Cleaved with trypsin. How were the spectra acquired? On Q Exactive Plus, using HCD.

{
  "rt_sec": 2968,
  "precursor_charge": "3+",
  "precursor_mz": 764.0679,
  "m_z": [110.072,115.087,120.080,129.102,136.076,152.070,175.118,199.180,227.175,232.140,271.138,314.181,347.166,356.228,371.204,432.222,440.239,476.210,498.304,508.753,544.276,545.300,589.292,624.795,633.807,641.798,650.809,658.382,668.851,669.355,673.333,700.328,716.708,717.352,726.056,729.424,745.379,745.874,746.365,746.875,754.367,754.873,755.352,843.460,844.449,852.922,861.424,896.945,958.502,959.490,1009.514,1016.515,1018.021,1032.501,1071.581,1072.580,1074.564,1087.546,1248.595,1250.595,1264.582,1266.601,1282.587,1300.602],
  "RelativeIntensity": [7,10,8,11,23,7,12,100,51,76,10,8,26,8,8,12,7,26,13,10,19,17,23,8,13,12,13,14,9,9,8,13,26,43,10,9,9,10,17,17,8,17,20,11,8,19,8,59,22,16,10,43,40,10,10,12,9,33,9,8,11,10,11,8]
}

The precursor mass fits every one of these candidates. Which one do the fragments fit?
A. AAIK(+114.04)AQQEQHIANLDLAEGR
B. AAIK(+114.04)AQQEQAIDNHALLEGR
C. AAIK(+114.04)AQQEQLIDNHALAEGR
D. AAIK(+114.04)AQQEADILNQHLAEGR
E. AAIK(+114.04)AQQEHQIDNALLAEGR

E - AAIK(+114.04)AQQEHQIDNALLAEGR. The b and y ion matches total 12 for A, 9 for B, 10 for C, 10 for D and 15 for E.

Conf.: confident
Ions assigned: immonium H 110.072 | a2 115.087 | y1 175.118 | y2 232.140 | y4 432.222 | b4 498.304 | y5 545.300 | y6 658.382 | y12^2 668.851 | y12^2 M+1 669.355 | y18^3 716.708 | y7 729.424 | y8 843.460 | y15-17^2 852.922 | y15^2 861.424 | y16^2 896.945 | y9 958.502 | y17-17^2 1009.514 | y17^2 1018.021 | y10 1071.581 | y10 M+1 1072.580 | y18^2 1074.564